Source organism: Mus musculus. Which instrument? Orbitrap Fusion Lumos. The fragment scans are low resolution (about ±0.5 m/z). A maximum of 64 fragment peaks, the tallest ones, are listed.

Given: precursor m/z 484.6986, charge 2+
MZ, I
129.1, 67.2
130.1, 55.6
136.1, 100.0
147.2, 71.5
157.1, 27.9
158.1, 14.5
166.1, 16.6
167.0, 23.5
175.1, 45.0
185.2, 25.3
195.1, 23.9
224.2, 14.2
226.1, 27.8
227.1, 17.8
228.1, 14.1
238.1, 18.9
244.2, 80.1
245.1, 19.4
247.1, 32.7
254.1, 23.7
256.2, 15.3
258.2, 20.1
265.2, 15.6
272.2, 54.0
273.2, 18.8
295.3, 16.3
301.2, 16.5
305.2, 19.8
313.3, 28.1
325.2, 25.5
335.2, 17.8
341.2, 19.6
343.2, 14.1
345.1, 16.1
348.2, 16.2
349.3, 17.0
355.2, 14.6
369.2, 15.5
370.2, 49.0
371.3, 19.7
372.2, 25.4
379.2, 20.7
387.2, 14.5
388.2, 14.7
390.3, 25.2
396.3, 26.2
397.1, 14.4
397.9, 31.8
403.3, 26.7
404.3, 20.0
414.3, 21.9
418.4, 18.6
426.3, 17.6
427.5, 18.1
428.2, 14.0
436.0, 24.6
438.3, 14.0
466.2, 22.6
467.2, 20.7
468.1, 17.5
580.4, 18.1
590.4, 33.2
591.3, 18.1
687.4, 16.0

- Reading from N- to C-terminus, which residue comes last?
  K (lysine).

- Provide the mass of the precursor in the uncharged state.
  A neutral mass of 967.383 Da follows from (m/z − 1.00728) × 2.

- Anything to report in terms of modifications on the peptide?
  Modified: yes (phosphorylation on S3).

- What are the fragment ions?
  y1 147.2 | y3 305.2 | y5(2+) 247.1 | y6 590.4 | b3 379.2 | y1-H2O 129.1 | b2-NH3 195.1

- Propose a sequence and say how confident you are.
  NPS[Phospho]PGMSAK [0.98]

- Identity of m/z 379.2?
  The signal at m/z 379.2 corresponds to b3, namely the first 3 residues (NPS), charge 1+.

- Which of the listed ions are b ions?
  b3.

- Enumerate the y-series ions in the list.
  y1, y3, y5 and y6.